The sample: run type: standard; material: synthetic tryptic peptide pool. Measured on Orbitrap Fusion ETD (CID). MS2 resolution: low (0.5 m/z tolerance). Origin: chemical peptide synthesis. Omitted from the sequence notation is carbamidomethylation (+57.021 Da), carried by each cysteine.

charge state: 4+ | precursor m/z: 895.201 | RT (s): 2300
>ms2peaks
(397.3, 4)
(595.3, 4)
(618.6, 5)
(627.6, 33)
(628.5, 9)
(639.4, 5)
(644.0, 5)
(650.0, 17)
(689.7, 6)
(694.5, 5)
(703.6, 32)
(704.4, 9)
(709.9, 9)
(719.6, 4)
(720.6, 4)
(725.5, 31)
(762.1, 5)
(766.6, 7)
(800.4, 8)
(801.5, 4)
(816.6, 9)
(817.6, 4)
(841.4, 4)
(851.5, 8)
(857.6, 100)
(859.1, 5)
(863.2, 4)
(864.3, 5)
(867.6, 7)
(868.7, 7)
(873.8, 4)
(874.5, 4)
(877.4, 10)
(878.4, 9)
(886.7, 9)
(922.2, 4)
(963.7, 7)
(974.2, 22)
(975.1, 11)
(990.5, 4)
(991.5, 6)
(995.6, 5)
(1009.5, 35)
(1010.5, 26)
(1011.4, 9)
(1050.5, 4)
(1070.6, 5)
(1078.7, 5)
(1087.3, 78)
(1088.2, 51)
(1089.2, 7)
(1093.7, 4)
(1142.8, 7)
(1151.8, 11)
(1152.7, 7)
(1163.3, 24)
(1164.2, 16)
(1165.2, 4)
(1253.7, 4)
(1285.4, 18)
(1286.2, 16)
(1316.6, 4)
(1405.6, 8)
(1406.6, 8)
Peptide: PSHSGEPFGLPGLEPEPGGPQAGEPPPPLAGDKPHK
Estimated confidence: 90%
Competing matches: none
Chemical formula: C161H241N43O50
Theoretical neutral mass: 3576.7637 Da
Share of listed intensity explained: 45%
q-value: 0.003
Stretches of unproven order: P1-E6, P7-L10, P11-L13, P15-E16, P17-G19, P20-E24, P25-K36
Fragment matches: 595.3 = b6, 627.6 = y12^2, 650.0 = y20^3, 703.6 = b14^2, 725.5 = y22^3, 816.6 = b16^2, 922.2 = b19^2, 974.2 = y20^2, 991.5 = b10-18, 1009.5 = b10, 1010.5 = b10 isotope, 1087.3 = y22^2, 1151.8 = y23^2, 1163.3 = b24^2, 1253.7 = y12, 1285.4 = y26^2, 1405.6 = b14